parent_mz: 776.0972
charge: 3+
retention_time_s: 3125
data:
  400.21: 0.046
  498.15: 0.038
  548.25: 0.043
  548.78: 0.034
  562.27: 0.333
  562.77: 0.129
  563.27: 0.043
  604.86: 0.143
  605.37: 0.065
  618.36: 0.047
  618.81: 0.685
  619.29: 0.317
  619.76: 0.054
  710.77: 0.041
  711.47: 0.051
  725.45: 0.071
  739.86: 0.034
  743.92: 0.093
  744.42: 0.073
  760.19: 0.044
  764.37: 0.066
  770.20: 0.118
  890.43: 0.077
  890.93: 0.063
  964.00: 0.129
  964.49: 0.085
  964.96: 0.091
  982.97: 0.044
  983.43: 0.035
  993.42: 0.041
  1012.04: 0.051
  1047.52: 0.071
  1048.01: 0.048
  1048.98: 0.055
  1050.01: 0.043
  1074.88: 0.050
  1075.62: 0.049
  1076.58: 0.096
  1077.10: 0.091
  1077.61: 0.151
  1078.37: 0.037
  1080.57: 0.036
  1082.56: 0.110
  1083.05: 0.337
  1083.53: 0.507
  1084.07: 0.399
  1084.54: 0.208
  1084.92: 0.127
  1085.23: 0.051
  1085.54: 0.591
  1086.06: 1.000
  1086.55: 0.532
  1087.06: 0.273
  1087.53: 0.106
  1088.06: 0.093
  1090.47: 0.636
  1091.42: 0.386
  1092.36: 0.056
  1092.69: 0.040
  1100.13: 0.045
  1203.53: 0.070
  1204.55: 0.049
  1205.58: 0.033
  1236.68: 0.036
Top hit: (tmtpro)-GGSK(tmtpro)GQLPSGSSQFPQR 0.99
Modified residues: a TMTpro tag on the N-terminus and a TMTpro tag on K4 | Molecular formula: C88[13C]14H166N26[15N]4O31 | Precursor error: +0.5 ppm | Backbone bonds with an ion: 6 of 16 | Stretches of unproven order: G2-Q6, S9-F14, P15-Q16
Peak assignments:
y3: 400.21
y9: 993.42
y10: 1090.47
y11: 1203.53
y16++: 982.97
b6++: 562.27
b7: 1236.68
b7++: 618.81
b14++: 964.00
b16++: 1076.58
y6-H2O: 744.42
prec-H2O+++: 770.20
y10 isotope: 1091.42
y11 isotope: 1204.55

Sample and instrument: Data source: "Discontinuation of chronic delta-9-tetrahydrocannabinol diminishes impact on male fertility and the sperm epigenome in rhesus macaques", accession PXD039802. The biological source of the sample is Macaca mulatta. Cleavage enzyme: trypsin. Spectrometer: Orbitrap Fusion. Low-resolution MS/MS; allow 0.5 m/z on fragment masses.